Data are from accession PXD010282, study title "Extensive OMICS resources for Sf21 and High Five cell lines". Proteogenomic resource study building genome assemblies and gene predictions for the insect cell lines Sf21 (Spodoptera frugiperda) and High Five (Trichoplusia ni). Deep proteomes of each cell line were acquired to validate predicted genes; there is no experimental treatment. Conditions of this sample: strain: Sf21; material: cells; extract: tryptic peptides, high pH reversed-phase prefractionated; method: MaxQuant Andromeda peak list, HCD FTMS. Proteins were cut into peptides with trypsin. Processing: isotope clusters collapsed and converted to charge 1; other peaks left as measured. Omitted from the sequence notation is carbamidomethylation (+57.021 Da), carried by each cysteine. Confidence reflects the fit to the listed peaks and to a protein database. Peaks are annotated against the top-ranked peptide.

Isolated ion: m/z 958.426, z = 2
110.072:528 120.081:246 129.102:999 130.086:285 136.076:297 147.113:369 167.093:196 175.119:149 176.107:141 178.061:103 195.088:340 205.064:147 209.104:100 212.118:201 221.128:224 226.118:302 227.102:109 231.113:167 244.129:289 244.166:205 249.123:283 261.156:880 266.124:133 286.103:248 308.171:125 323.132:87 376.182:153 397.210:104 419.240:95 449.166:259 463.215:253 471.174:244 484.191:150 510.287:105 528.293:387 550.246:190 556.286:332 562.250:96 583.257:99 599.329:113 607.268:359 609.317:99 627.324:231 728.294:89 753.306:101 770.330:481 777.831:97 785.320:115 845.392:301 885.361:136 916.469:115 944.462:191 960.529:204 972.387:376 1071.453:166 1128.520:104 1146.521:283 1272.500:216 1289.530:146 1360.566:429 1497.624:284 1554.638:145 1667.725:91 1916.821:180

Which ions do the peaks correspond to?
147.11 y1 +K, 261.16 y2 +N, 376.18 y3 +D, 463.22 y4 +S, 550.25 y5 +S, 607.27 y6 +G, 770.33 y7 +Y, 885.36 y8 +D, 972.39 y9 +S, 1071.45 y10 +V, 1289.53 y11 +W[Dioxidation], 1360.57 y12 +A, 1497.62 y13 +H, 1554.64 y14 +G, 777.83 y14++, 1667.73 y15 +I, 249.12 b2 +FT, 556.29 b5 +IGH, 627.32 b6 +A, 845.39 b7 +W[Dioxidation], 944.46 b8 +V, 1146.52 b10 +SD, 129.10 y1-H2O, 130.09 y1-NH3, 244.13 y2-NH3, 753.31 y7-NH3, 1272.50 y11-NH3, 231.11 b2-H2O, 609.32 b6-H2O, 1128.52 b10-H2O, 221.13 a2, 528.29 a5, 599.33 a6, 916.47 a8, 167.09 internal GH-CO, 195.09 internal GH, 209.10 internal HA, 266.12 internal GHA, 308.17 internal IGH, 484.19 internal GHAW[Dioxidation], 110.07 immonium H, 120.08 immonium F, 136.08 immonium Y

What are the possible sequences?
FTIGHAW[Dioxidation]VSDYGSSDNK, 90%